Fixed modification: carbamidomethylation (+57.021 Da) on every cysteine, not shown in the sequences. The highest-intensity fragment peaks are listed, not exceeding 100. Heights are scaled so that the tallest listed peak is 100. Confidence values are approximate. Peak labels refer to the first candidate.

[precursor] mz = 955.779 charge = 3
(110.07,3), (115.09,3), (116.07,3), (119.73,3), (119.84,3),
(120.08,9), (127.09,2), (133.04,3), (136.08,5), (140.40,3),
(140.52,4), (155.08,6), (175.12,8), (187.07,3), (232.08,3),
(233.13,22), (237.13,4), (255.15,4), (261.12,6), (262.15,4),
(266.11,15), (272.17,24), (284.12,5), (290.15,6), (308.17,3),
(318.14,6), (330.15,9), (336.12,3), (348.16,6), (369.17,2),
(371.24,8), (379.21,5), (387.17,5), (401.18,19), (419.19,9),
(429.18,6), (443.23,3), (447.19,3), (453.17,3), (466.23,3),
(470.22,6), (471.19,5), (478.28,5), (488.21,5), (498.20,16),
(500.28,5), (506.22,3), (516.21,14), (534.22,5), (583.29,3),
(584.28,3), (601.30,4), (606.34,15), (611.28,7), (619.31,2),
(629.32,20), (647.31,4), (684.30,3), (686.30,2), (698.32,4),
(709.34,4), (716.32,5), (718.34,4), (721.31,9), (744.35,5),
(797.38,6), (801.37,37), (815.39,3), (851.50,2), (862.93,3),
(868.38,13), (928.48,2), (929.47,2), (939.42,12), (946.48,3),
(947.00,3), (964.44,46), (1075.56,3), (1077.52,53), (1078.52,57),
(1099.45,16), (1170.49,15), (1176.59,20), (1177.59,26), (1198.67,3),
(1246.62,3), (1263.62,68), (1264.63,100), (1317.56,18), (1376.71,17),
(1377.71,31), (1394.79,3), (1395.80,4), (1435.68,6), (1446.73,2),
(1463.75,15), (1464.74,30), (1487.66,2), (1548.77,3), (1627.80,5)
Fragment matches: 110.07 (immonium H); 120.08 (immonium F); 133.04 (immonium C(cam)); 175.12 (y1); 237.13 (b2); 262.15 (y2); 308.17 (b3); 379.21 (b4); 478.28 (b5); 709.34 (b15-H2O²⁺); 718.34 (b15²⁺); 721.31 (y6); 868.38 (y7); 939.42 (y8); 1075.56 (b11); 1099.45 (y9); 1170.49 (y10); 1317.56 (y11); 1435.68 (b15); 1487.66 (y13); 1548.77 (b16)
Potential peptides:
- VHAAVQPGSLDSESGIFACAFDQSESR (confidence 0.99)
Mods: only the fixed ones; Elemental formula: C121H185N35O44S; Calculated monoisotopic mass: 2864.3035 Da; Matched intensity: 14%; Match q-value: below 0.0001; Protein: Pleiotropic regulator 1 (PLRG1, O43660); Location: 450-476; Taxon: Homo sapiens

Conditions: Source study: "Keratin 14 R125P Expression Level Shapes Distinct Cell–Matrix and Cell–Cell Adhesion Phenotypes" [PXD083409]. Sample origin: Homo sapiens. Experimental condition: material: integrin adhesion complexes from keratinocytes; time: 72 h culture; extract: DTBP-crosslinked integrin adhesion complex isolation, in-gel trypsin digestion. Protein cleavage by trypsin. Instrument of acquisition: Q Exactive HF.